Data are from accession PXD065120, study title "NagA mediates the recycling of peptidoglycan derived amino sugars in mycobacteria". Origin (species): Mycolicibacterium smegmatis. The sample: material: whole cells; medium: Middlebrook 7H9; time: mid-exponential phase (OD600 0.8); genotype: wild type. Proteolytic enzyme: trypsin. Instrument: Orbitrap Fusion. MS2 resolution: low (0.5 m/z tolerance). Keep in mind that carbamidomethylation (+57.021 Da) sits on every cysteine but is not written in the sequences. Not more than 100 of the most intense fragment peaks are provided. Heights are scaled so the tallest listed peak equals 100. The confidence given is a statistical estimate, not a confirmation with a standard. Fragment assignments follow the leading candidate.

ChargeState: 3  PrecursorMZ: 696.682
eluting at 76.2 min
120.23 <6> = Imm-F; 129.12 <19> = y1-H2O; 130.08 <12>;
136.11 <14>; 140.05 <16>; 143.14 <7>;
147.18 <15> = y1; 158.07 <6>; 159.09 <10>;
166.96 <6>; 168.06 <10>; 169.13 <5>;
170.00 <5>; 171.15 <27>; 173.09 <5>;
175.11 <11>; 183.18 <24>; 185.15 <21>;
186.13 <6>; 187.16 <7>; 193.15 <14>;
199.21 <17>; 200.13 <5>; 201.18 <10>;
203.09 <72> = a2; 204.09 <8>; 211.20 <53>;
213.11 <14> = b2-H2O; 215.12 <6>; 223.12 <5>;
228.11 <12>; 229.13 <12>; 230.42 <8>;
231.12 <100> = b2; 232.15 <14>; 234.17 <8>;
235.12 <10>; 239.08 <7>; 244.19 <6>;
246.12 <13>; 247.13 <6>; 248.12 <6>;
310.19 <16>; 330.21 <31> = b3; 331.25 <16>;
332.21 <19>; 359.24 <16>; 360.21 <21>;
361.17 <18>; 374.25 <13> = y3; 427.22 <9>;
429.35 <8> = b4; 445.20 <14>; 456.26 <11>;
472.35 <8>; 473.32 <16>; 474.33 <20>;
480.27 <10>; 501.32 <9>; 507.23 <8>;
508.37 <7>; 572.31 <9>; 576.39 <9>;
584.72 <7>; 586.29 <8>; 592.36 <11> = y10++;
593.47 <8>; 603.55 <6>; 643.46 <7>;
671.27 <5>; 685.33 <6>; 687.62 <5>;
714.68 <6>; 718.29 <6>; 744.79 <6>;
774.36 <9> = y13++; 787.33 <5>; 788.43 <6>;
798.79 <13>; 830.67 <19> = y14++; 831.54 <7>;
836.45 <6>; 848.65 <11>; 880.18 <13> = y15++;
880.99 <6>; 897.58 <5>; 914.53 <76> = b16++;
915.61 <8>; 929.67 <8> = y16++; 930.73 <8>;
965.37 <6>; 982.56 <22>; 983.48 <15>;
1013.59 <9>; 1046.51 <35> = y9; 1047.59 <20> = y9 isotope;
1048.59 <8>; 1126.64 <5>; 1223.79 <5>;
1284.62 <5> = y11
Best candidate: TEVVIDFTHPDVVM[Oxidation]DNLK (prob. 99%)
PTMs: oxidation on M14
Calculated monoisotopic mass: 2087.0245 Da
Intensity explained: 35%
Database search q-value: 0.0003
Protein: 4-hydroxy-tetrahydrodipicolinate reductase (dapB, A0QVR3)
Position in protein: 46-63
Neutral mass: 2087.024 Da